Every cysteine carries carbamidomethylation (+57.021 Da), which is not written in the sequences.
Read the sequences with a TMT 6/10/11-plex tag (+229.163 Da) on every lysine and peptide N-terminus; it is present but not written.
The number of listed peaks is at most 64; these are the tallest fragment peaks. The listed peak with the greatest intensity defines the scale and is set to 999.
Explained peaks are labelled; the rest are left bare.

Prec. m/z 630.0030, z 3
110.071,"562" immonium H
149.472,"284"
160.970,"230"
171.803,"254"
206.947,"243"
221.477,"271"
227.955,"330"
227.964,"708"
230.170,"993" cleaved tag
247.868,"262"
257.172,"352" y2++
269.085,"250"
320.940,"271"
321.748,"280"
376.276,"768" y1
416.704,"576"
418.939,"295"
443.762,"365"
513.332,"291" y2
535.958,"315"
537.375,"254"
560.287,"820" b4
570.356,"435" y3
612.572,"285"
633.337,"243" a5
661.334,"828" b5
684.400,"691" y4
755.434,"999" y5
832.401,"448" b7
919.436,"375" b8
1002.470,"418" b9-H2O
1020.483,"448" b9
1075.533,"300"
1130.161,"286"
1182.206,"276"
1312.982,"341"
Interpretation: GSGETNGSTIANGHK
Confidence: very high, 99%
Mass error: +1.0 ppm | Matched intensity: 57% | Cleavages seen: 10 of 14 | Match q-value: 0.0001 | Neutral mass: 1886.987 Da | Residues whose order the peaks leave open: G1-E4, N6-G7

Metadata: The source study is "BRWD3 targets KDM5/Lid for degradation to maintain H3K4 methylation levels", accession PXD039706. Species of origin: Drosophila melanogaster. Recorded for this sample: material: embryos; time: 18-24 h after egg laying; extract: anti-HA immunoprecipitation; mixed conditions: BRWD3-HA IP and Oregon-R control IP, 3 replicates each. Digestion protease: trypsin. Which instrument and fragmentation? Orbitrap Fusion and HCD.